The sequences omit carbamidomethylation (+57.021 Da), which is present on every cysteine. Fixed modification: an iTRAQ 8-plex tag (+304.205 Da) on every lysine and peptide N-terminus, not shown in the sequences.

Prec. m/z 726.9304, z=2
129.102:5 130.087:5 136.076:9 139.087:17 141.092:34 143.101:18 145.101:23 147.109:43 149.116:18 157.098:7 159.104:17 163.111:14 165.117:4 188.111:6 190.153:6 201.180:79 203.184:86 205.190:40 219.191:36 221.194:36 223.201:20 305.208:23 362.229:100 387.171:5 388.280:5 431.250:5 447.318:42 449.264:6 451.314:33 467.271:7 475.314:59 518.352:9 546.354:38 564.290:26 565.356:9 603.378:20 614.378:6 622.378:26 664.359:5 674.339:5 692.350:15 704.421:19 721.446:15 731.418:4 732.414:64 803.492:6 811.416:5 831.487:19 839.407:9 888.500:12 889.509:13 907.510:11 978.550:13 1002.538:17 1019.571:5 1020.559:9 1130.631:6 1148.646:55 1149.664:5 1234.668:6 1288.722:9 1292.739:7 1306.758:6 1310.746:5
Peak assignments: {"internal VG-CO": 129.102, "internal VG": 157.098, "cleaved tag": 305.208, "b1": 362.229, "a2": 447.318, "y1": 451.314, "b2": 475.314, "a3": 518.352, "b3": 546.354, "y2": 565.356, "b4": 603.378, "y3": 622.378, "y4-NH3": 704.421, "y4": 721.446, "b5": 732.414, "a6": 803.492, "b6": 831.487, "b7": 888.500, "y6-H2O": 889.509, "y6": 907.510, "y7": 978.550, "b8": 1002.538}
Candidate: GLAGEVGNK (99%)
Modifications: only the fixed ones | Molecular formula: C49[13C]14H109N17[15N]2O19 | Calculated mass: 1451.8558 Da | Explained intensity: 44% | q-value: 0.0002 | Protein: Collagen alpha-2(VI) chain (COL6A2, A0A8C2NYL9) | Protein positions: 462-470 | Protein's organism: Capra hircus

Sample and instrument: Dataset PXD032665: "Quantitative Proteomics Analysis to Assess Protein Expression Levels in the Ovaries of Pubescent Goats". The sample was sourced from Capra hircus. Recorded for this sample: strain: Anhui white goat; material: ovary; itraq mix: prepubertal and pubertal ovaries. Digestion enzyme: trypsin. Instrument | Q Exactive HF.